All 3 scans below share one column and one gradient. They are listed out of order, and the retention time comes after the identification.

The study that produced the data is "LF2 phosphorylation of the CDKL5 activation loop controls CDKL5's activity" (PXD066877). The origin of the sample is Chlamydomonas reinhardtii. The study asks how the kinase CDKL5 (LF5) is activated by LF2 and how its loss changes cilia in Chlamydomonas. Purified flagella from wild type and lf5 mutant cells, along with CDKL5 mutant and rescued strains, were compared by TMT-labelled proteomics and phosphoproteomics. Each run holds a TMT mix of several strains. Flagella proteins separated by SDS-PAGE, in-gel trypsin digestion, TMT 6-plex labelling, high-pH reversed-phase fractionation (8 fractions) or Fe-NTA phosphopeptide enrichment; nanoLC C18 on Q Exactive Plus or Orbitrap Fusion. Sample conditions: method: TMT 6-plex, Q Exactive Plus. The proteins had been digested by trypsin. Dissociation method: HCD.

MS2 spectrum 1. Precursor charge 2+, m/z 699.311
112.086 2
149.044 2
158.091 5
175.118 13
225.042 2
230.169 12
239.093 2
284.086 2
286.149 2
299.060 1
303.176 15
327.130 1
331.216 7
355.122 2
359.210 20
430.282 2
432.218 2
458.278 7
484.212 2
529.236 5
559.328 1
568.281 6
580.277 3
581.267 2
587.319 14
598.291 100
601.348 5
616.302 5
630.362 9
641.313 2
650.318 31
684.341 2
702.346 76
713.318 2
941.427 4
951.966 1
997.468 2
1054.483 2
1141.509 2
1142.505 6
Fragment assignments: 175.118 (y1 +R) | 303.176 (y3 +GA) | 432.218 (y4 +E) | 359.210 (b1 +[TMT6plex]-E) | 458.278 (b2 +V) | 587.319 (b3 +E) | 702.346 (b4 +D) | 158.091 (y1-NH3) | 286.149 (y3-NH3) | 598.291 (y6-H3PO4) | 713.318 (y7-H3PO4) | 941.427 (y9-H3PO4) | 684.341 (b4-H2O) | 997.468 (b7-H3PO4) | 1054.483 (b8-H3PO4) | 331.216 (a1) | 430.282 (a2) | 559.328 (a3) | 650.318 (prec-H3PO4^2+) | 112.086 (immonium R-NH3) | 230.169 (tag ion)
Candidate peptides:
1) [TMT6plex]-EVEDPS[Phospho]EGAR - firm
Elution time: 93.6 minutes

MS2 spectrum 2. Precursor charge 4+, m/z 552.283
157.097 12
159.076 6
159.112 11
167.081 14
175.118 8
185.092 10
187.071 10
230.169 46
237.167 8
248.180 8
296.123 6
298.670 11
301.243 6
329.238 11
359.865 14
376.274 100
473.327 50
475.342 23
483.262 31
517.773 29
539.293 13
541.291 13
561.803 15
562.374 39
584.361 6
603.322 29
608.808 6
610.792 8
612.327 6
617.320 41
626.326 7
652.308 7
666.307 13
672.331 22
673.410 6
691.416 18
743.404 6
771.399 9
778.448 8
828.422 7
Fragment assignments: 376.274 (y1 +K[TMT6plex]) | 475.342 (y2 +V) | 562.374 (y3 +S) | 691.416 (y4 +E) | 778.448 (y5 +S) | 329.238 (b1 +[TMT6plex]-V) | 483.262 (b6^2+) | 666.307 (b9^2+ +S[Phospho]AQ) | 673.410 (y4-H2O) | 517.773 (b7-H3PO4^2+) | 617.320 (b9-H3PO4^2+) | 301.243 (a1) | 157.097 (int PS-CO) | 167.081 (int PS-H2O) | 185.092 (int PS) | 230.169 (tag ion)
Candidate peptides:
1) [TMT6plex]-VHMRPDS[Phospho]AQPSESVK[TMT6plex] - firm
Elution time: 120.7 minutes

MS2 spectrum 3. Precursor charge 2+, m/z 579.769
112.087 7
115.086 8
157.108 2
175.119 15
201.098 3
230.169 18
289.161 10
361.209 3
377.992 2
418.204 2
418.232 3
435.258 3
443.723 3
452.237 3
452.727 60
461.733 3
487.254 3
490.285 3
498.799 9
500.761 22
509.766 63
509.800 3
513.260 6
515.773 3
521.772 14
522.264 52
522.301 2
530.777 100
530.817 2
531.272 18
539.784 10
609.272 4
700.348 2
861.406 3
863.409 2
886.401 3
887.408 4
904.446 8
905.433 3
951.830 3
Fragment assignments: 175.119 (y1 +R) | 289.161 (y3 +GG) | 418.204 (y4 +E) | 361.209 (b1 +[TMT6plex]-M) | 418.232 (b2 +G) | 157.108 (y1-H2O) | 700.348 (y7-H3PO4) | 487.254 (b3-H3PO4) | 443.723 (b7-H3PO4^2+) | 530.777 (prec-H3PO4^2+) | 112.087 (immonium R-NH3) | 230.169 (tag ion)
Candidate peptides:
1) [TMT6plex]-MGS[Phospho]REGGR - firm
Elution time: 51.6 minutes